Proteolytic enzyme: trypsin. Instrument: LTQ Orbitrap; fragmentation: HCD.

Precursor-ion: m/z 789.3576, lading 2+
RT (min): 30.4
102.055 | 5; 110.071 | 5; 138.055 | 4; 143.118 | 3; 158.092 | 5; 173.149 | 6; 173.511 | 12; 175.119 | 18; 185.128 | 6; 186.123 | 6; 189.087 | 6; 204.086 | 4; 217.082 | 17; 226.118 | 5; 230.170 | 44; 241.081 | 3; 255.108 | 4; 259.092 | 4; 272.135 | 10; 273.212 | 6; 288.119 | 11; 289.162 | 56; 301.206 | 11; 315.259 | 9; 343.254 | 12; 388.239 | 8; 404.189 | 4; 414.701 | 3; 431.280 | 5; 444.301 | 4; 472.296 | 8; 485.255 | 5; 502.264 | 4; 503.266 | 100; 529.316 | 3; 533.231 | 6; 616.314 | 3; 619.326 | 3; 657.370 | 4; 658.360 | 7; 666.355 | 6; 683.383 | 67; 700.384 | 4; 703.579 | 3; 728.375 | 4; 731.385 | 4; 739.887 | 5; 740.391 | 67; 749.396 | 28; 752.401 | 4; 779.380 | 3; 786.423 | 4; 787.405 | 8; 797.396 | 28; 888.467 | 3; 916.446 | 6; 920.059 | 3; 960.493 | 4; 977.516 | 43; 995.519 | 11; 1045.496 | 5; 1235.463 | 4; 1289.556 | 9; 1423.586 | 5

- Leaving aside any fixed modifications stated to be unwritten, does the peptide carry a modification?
  Yes, a TMT 6/10/11-plex tag on the N-terminus and deamidation on Q4.

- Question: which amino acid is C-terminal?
  It is arginine (R).

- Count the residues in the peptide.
  The peptide has 11 residues.

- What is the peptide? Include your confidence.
  (tmt)-LEGQ(deam)EEEEDNR (98%)

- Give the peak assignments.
  102.055 imm. E; 158.092 y1-NH3+; 175.119 y1+; 230.170 tag ion; 272.135 y2-NH3+; 289.162 y2+; 315.259 a1+; 343.254 b1+; 404.189 y3+; 444.301 a2+; 472.296 b2+; 529.316 b3+; 533.231 y4+; 658.360 b4+; 787.405 b5+; 916.446 b6+; 1045.496 b7+; 1235.463 y10+; 1289.556 b9+

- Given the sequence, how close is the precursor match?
  Referenced to the computed m/z of 789.3601, the error is -3.1 ppm.

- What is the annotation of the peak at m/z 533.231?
  m/z: 533.231 | Ion: y4+ | Description: the last 4 residues (EDNR), charge 1+

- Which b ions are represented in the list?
  b1, b2, b3, b4, b5, b6, b7 and b9.